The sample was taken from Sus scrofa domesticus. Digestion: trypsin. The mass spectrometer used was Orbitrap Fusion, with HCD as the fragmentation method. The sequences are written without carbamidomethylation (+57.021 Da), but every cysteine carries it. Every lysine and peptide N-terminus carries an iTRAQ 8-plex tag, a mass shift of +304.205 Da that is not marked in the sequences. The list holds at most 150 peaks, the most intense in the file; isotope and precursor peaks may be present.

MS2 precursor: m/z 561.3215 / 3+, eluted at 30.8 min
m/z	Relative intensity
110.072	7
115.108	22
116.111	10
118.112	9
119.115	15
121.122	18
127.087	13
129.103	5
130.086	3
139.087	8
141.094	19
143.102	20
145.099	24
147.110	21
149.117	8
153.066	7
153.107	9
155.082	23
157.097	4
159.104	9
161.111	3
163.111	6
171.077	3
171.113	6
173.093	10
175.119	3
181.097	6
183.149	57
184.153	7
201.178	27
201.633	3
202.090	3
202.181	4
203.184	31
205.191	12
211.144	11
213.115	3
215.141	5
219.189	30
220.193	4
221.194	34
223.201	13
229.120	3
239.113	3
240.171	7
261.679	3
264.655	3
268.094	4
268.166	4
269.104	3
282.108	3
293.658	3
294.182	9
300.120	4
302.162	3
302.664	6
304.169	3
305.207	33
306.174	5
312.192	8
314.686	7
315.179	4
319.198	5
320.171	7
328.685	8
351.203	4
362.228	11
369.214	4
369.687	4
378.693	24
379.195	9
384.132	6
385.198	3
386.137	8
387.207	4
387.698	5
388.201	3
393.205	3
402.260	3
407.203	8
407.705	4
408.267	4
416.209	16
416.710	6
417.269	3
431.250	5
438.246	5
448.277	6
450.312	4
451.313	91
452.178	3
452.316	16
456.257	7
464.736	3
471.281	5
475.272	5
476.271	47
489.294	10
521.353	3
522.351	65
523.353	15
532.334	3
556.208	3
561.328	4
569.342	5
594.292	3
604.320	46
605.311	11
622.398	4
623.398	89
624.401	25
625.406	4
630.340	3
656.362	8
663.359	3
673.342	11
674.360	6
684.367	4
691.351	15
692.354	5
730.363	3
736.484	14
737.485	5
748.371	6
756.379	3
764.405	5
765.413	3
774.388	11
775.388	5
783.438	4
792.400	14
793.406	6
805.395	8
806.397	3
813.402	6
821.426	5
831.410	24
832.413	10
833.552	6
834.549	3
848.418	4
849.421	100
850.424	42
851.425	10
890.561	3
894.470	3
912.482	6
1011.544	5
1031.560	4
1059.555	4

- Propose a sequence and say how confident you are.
  PSDSTGPITAK [confident, 99%]

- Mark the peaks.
  451.313 y1 +K, 522.351 y2 +A, 261.679 y2²⁺, 623.398 y3 +T, 736.484 y4 +I, 417.269 y5²⁺ +P, 890.561 y6 +G, 402.260 b1 +P, 489.294 b2 +S, 604.320 b3 +D, 691.351 b4 +S, 792.400 b5 +T, 849.421 b6 +G, 1059.555 b8 +PI, 408.267 y5-H2O²⁺, 471.281 b2-H2O, 673.342 b4-H2O, 774.388 b5-H2O, 831.410 b6-H2O, 663.359 a4, 764.405 a5, 821.426 a6, 1031.560 a8, 268.166 internal GPI, 312.192 internal PIT, 115.108 tag reporter, 116.111 tag reporter, 118.112 tag reporter, 119.115 tag reporter, 121.122 tag reporter, 452.316 y1 iso1, 523.353 y2 iso1, 624.401 y3 iso1, 625.406 y3 iso2, 692.354 b4 iso1, 737.485 y4 iso1, 765.413 a5 iso1, 775.388 b5-H2O iso1, 793.406 b5 iso1, 832.413 b6-H2O iso1, 850.424 b6 iso1, 851.425 b6 iso2